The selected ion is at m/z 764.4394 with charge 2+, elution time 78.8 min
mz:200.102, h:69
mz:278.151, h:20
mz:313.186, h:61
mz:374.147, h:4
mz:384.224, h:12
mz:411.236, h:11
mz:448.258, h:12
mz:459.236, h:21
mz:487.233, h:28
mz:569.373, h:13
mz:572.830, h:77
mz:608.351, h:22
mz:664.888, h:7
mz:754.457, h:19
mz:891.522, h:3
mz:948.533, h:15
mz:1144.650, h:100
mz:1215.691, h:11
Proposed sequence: AQLAPVGHGQPVVVR
Conf.: 0.99
Molecular formula: C68H114N22O18
Error: -2.5 ppm
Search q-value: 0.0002
From protein: Lipoprotein (PP_0753, Q88PU5)
Protein's organism: Pseudomonas putida
Observed mass: 1526.864 Da
Fragment assignments:
200.102 → b2+
313.186 → b3+
384.224 → b4+
569.373 → y5+
572.830 → y11++
608.351 → y12++
664.888 → y13++
754.457 → y7+
891.522 → y8+
948.533 → y9+
1144.650 → y11+
1215.691 → y12+

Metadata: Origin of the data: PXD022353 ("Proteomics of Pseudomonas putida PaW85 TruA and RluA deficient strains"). The sample analysed here came from Pseudomonas putida KT2440. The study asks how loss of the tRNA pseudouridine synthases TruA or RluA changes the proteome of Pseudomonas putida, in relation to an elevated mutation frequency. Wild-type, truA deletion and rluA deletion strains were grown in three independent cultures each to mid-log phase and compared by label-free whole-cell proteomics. Experimental condition: strain: PaW85 (KT2440 isogenic); material: whole cells; genotype: wild type; medium: M9 glucose + casamino acids; time: mid-log phase. Protease: trypsin. Mass spectrometer: LTQ Orbitrap XL.